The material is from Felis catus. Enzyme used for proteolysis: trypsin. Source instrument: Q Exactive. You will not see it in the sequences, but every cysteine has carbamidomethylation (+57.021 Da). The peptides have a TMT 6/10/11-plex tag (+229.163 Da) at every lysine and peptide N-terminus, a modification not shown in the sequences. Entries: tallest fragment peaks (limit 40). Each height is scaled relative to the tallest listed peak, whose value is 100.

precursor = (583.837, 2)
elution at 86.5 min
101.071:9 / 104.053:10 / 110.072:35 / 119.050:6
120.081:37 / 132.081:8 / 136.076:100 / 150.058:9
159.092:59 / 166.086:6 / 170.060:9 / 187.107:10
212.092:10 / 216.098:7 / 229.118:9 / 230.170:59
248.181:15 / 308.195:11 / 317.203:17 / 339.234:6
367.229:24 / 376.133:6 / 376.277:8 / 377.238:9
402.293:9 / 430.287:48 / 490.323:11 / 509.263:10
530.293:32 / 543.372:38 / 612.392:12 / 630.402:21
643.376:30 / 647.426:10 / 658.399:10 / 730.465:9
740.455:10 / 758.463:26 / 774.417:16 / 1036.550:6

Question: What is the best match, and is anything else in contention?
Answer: SLISQYNI
Posterior probability: 0.98

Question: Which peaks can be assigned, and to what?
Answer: 101.071 [Q immonium] | 136.076 [Y immonium] | 229.118 [y2-NH3] | 230.170 [intact tag] | 317.203 [b1] | 402.293 [a2] | 430.287 [b2] | 543.372 [b3] | 612.392 [b4-H2O] | 630.402 [b4] | 730.465 [a5] | 740.455 [b5-H2O] | 758.463 [b5]